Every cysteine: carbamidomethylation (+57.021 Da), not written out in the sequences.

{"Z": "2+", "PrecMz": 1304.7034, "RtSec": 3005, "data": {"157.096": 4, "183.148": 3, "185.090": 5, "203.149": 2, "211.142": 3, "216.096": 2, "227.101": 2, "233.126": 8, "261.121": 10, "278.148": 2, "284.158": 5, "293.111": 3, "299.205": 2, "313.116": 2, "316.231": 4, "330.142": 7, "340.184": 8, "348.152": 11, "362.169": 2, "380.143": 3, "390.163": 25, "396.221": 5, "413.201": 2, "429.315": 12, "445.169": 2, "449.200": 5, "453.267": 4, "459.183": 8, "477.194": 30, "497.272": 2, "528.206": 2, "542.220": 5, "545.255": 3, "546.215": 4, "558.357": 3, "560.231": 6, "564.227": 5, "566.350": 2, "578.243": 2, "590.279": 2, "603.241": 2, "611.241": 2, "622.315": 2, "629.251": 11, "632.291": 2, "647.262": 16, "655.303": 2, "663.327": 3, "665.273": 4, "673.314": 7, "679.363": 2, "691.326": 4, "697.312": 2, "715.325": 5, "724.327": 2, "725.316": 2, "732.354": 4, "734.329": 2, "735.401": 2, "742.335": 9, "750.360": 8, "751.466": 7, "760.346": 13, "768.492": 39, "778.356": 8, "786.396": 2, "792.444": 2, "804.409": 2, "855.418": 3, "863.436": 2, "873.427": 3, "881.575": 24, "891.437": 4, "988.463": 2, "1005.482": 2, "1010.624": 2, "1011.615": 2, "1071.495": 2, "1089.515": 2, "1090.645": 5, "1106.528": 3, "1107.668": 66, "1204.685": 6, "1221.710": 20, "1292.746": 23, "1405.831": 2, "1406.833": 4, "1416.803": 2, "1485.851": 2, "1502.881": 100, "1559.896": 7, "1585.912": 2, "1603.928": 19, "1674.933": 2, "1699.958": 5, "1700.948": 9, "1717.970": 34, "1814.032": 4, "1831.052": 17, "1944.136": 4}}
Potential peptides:
#1 SPYESTLLNTPIANPELPLEIIR[Dimethyl], fairly high, 90%
Elemental formula: C119H194N28O37
Calculated monoisotopic mass: 2607.4160 Da
Backbone bonds with an ion: 20 of 22
Organism: Flavobacterium johnsoniae
Stretches of unproven order: S1-P2, P18-L19
Annotation: 203.15 = y1; 316.23 = y2; 429.32 = y3; 558.36 = y4; 768.49 = y6; 881.58 = y7; 1010.62 = y8; 1107.67 = y9; 1221.71 = y10; 1292.75 = y11; 1405.83 = y12; 1502.88 = y13; 1603.93 = y14; 1717.97 = y15; 1831.05 = y16; 1944.14 = y17; 185.09 = b2; 348.15 = b3; 477.19 = b4; 564.23 = b5; 665.27 = b6; 778.36 = b7; 891.44 = b8; 1005.48 = b9; 1106.53 = b10; 299.21 = y2-NH3; 751.47 = y6-NH3; 1090.65 = y9-NH3; 1204.69 = y10-NH3; 1485.85 = y13-NH3; 1585.91 = y14-H2O; 1699.96 = y15-H2O; 1700.95 = y15-NH3; 1814.03 = y16-NH3; 330.14 = b3-H2O; 459.18 = b4-H2O; 546.22 = b5-H2O; 647.26 = b6-H2O; 760.35 = b7-H2O; 873.43 = b8-H2O; 988.46 = b9-NH3; 157.10 = a2; 449.20 = a4; 750.36 = a7; 183.15 = internal PI-CO; 211.14 = internal PI; 216.10 = internal NT; 227.10 = internal PE; 233.13 = internal PY-CO; 261.12 = internal PY; 293.11 = internal YE; 340.18 = internal PEL; 380.14 = internal YES; 390.16 = internal PYE; 396.22 = internal PIAN; 453.27 = internal ELPL; 566.35 = internal PLEII; 578.24 = internal PYEST; 622.32 = internal PIANPE; 679.36 = internal PELPLE; 691.33 = internal PYESTL; 1406.83 = y12 iso1

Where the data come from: The sample originates from Flavobacterium johnsoniae UW101. Experimental condition: strain: UW101; material: soluble fraction; extract: SDS-PAGE gel bands, trypsin digest. Digestion: trypsin. The mass spectrometer was Orbitrap Fusion Lumos.